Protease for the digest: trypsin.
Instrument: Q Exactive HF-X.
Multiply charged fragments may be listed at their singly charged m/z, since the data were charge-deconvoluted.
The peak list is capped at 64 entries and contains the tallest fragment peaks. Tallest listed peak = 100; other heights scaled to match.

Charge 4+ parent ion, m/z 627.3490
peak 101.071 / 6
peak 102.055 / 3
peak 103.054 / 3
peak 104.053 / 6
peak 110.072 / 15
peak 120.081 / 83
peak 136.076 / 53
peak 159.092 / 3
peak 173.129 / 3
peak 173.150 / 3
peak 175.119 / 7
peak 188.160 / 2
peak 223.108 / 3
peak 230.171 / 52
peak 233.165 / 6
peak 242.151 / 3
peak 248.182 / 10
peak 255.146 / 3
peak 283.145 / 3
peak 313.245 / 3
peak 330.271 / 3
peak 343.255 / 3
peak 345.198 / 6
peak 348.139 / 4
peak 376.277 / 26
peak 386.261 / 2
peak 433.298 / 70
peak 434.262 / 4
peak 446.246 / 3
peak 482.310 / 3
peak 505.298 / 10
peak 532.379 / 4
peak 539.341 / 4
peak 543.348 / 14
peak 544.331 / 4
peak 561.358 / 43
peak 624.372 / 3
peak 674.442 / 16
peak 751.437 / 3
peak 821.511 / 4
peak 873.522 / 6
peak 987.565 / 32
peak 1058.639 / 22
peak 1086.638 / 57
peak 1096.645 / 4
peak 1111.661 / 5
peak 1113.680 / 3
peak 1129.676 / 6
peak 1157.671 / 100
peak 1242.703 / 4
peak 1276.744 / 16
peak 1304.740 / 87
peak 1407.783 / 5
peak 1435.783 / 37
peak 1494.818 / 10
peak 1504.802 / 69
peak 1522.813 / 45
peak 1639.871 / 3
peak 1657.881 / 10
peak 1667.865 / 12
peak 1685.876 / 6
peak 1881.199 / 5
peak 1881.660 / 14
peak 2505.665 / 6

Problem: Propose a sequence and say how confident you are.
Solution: {"(+229.16)-DGK(+229.16)NNVAFMSYFLQGK(+229.16)": 0.99}

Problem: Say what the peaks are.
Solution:
101.071 → Q immonium
104.053 → M immonium
120.081 → F immonium
136.076 → Y immonium
230.171 → intact tag
242.151 → internal-LQ
345.198 → b1
376.277 → y1
433.298 → y2
543.348 → y3-H2O
544.331 → y3-NH3
561.358 → y3
674.442 → y4
821.511 → y5
873.522 → b4
987.565 → b5
1058.639 → a6
1086.638 → b6
1129.676 → a7
1157.671 → b7
1276.744 → a8
1304.740 → b8
1407.783 → a9
1435.783 → b9
1494.818 → a10
1504.802 → b10-H2O
1522.813 → b10
1657.881 → a11
1667.865 → b11-H2O
1685.876 → b11

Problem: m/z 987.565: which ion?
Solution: m/z 987.565 represents b5, namely the first 5 residues (DGKNN), charge 1+.

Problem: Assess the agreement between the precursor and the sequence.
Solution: By calculation the m/z is 627.3487, which means an error of +0.4 ppm.

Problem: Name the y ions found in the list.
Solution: y1, y2, y3, y4 and y5.

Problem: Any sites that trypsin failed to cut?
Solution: 1 skipped, after K3.